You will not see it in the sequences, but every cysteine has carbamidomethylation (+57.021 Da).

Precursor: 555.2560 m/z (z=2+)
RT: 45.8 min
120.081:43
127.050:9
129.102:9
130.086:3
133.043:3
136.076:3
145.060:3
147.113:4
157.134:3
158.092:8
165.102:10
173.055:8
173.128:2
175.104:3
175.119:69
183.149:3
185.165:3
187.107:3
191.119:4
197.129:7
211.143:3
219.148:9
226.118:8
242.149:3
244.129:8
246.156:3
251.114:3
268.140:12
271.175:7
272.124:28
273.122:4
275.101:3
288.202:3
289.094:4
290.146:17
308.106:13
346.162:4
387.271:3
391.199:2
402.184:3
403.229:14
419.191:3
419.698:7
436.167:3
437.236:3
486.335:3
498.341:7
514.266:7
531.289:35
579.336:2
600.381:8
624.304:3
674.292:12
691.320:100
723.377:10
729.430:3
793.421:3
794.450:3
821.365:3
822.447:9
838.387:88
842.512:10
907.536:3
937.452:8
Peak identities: 120.081: immonium F; 133.043: immonium C(cam); 145.060: a2; 158.092: y1-17; 173.055: b2; 175.119: y1; 242.149: internal-QL; 244.129: a3; 272.124: b3; 273.122: y2-17; 289.094: internal-CQ; 290.146: y2; 308.106: internal-FC; 346.162: y5^2; 391.199: a4; 402.184: internal-CQL; 403.229: y3; 419.191: b4; 419.698: y6^2; 436.167: internal-FCQ; 514.266: y4-17; 531.289: y4; 674.292: y5-17; 691.320: y5; 821.365: y6-17; 838.387: y6; 937.452: y7
Putative peptide: GDVFCQLDR (confidence 99%)
Modified residues: only the fixed ones
Error: +0.3 ppm
Share of listed intensity explained: 73%
Cleavages seen: 7 of 8
Protein: Isoniazid-induced protein IniC (iniC, P9WJ95)
Order taken from the database: G1-D2

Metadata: Material from Mycobacterium tuberculosis TBR27 was analysed. Membrane fractions pelleted, SDS-PAGE short run, in-gel trypsin digestion; nanoLC on C18 column, 150 min gradient, Q Exactive DDA, HCD. Experimental condition: material: inner membrane domain fraction; medium: Middlebrook 7H9 with OADC. The proteins underwent trypsin digestion. Measured on Q Exactive.